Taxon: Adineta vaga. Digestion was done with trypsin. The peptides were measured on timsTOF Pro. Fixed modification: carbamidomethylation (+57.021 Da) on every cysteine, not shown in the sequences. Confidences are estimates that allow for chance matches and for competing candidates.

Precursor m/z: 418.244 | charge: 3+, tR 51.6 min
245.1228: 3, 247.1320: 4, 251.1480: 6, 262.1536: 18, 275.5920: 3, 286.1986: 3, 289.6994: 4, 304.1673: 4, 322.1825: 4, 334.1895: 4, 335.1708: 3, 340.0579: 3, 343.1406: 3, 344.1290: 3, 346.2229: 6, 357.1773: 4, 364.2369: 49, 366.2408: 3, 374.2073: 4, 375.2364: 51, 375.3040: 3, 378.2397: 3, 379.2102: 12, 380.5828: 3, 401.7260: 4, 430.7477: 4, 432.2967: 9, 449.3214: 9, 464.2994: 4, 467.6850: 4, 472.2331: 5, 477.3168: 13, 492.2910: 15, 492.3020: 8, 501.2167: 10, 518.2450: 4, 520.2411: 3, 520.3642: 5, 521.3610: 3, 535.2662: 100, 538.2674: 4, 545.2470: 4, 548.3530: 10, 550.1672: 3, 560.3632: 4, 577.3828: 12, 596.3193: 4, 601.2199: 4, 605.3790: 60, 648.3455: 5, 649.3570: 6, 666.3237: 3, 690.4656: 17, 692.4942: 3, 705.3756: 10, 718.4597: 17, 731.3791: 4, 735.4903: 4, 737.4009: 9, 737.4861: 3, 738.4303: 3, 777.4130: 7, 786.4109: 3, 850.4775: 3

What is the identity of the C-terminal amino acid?
Arginine, written R.

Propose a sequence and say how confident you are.
* LIHLAGLCLSR, 0.99

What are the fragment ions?
y_2+ 262.1536 | y_3+ 375.2364 | y_4+ 535.2662 | y_5+ 648.3455 | y_6+ 705.3756 | b_3+ 364.2369 | b_4+ 477.3168 | b_5+ 548.3530 | b_6+ 605.3790 | b_7+ 718.4597 | y_2-NH3+ 245.1228 | y_4-NH3+ 518.2450 | b_3-H2O+ 346.2229 | b_8-H2O++ 430.7477 | a_4+ 449.3214 | a_5+ 520.3642 | a_6+ 577.3828 | a_7+ 690.4656 | internal HLAG 379.2102

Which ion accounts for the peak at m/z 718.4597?
The peak at m/z 718.4597 is assigned to b_7+, which represents the first 7 residues (LIHLAGL), charge 1+.

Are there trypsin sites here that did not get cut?
Zero missed sites.

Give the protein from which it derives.
DUF2891 domain-containing protein (EDS130_LOCUS24907, A0A814VW53, Adineta ricciae), residues 310 to 320 (shared; other genes: 16).

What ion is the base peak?
The annotation at m/z 535.2662 is y_4+, which stands for the last 4 residues (CLSR), charge 1+.